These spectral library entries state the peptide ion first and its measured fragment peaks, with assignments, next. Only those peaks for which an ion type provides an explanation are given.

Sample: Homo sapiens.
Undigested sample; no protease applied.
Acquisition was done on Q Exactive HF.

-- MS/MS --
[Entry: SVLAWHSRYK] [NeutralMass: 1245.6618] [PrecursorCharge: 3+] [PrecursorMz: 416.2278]
ProductMz  rel_int  Ion
110.07  17  Imm-H
129.10  25  y1-H2O
130.09  6  y1-NH3
136.08  10  Imm-Y
147.11  9  y1
157.13  5  int(LA-CO)
159.09  25  Imm-W
159.11  100  a2
185.13  4  int(LA)
187.11  17  b2
345.69  13  y5++
430.21  5  y6-NH3++
438.73  17  y6++
474.25  14  y7++
474.75  16  y7++ isotope
522.28  5  y8-NH3++
530.79  26  y8++
553.31  14  y4
690.37  20  y5
876.45  5  y6
Match probability: 99%

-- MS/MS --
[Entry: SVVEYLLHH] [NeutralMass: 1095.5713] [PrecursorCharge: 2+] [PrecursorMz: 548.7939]
ProductMz  rel_int  Ion
84.04  6  Imm-E-H2O
86.10  48  Imm-L/I
110.07  29  Imm-H
136.08  13  Imm-Y
156.08  25  y1
159.11  100  a2
187.11  60  b2
201.12  16  int(VE-CO)
229.12  14  int(VE)
251.15  5  int(LH)
275.12  20  y2-H2O
286.18  8  b3
293.14  19  y2
406.22  7  y3
455.74  4  y7++
519.30  13  y4
682.37  23  y5
793.39  6  y6-H2O
811.41  17  y6
910.47  20  y7
Match probability: 99%

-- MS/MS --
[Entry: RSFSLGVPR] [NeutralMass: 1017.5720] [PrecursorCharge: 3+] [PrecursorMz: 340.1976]
ProductMz  rel_int  Ion
72.08  26  Imm-V
86.10  100  Imm-L/I
120.08  5  Imm-F
136.59  3  y2++
175.12  7  y1
244.14  3  b2
255.14  10  y2-NH3
272.17  22  y2
363.21  3  a3
371.24  3  y3
391.21  6  b3
428.26  39  y4
450.24  8  a4
460.23  12  b4-H2O
478.24  21  b4
541.34  3  y5
648.34  10  b6
Match probability: 99%